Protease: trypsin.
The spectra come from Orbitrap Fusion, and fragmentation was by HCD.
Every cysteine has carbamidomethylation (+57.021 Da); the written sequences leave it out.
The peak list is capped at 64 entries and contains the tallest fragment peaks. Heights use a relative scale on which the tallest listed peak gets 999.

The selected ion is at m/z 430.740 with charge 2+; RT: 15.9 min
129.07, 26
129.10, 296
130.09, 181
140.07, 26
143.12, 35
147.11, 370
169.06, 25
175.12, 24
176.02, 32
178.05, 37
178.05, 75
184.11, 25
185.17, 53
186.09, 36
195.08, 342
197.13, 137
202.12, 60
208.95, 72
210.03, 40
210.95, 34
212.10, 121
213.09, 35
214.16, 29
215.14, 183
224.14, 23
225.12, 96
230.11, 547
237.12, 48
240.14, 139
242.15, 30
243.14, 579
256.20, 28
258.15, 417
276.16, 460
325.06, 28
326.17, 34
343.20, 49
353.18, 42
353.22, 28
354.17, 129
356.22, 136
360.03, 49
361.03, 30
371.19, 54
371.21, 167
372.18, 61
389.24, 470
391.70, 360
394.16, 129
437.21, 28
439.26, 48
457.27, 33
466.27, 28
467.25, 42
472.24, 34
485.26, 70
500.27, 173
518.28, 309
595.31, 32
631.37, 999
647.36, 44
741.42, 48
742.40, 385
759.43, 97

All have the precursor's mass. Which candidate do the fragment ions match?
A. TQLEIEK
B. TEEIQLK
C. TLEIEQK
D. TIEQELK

Chosen: A (TQLEIEK). In terms of matched b and y ions, the counts are 9 for A, 2 for B, 4 for C and 5 for D.

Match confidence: high, 99%
Fragment annotation:
- 129.10: y1-H2O+
- 130.09: y1-NH3+
- 147.11: y1+
- 202.12: a2+
- 212.10: b2-H2O+
- 213.09: b2-NH3+
- 214.16: int QL-CO
- 215.14: int LE-CO
- 225.12: int LE-H2O
- 230.11: b2+
- 242.15: int QL
- 243.14: int LE
- 258.15: y2-H2O+
- 276.16: y2+
- 326.17: b3-NH3+
- 343.20: b3+
- 353.18: int QLE-H2O
- 354.17: int EIE-H2O
- 356.22: int LEI
- 371.19: int QLE
- 371.21: y6-H2O++
- 372.18: int EIE
- 389.24: y3+
- 472.24: b4+
- 485.26: int LEIE
- 500.27: y4-H2O+
- 518.28: y4+
- 631.37: y5+
- 741.42: y6-H2O+
- 742.40: y6-NH3+
- 759.43: y6+